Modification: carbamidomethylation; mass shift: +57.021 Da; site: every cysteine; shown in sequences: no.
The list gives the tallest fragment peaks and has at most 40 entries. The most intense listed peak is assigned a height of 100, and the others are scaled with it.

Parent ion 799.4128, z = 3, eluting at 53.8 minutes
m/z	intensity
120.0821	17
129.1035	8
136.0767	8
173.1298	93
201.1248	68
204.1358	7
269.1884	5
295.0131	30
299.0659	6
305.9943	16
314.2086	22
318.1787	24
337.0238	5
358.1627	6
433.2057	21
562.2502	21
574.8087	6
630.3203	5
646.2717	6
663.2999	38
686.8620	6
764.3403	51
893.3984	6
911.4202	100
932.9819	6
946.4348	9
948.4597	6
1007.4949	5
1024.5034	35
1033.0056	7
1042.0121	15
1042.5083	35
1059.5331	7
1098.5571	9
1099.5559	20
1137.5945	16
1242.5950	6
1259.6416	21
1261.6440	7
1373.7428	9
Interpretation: SLISMDEINKQLIFTTEDNGK
Probability correct: 0.99
Mods: none
Formula: C103H170N26O37S
Precursor error: +9.4 ppm
Explained intensity: 82%
Backbone bonds with an ion: 12 of 20
Protein: Translin-associated protein X (TSNAX, Q99598)
Organism: Homo sapiens
Observed mass: 2395.217 Da
Assigned peaks: 120.0821 is F immonium | 129.1035 is y1-H2O | 173.1298 is a2 | 201.1248 is b2 | 204.1358 is y2 | 314.2086 is b3 | 318.1787 is y3 | 358.1627 is internal DEI | 433.2057 is y4 | 562.2502 is y5 | 630.3203 is b11^2 | 646.2717 is y6-NH3 | 663.2999 is y6 | 686.8620 is b12^2 | 764.3403 is y7 | 893.3984 is y8-H2O | 911.4202 is y8 | 932.9819 is y16^2 | 1024.5034 is y9 | 1033.0056 is y18-H2O^2 | 1042.0121 is y18^2 | 1042.5083 is y18^2 isotope | 1098.5571 is y19^2 | 1137.5945 is y10 | 1242.5950 is b11-NH3 | 1259.6416 is b11

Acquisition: Species: Homo sapiens. The protease here was trypsin. Note that fragmentation was by HCD.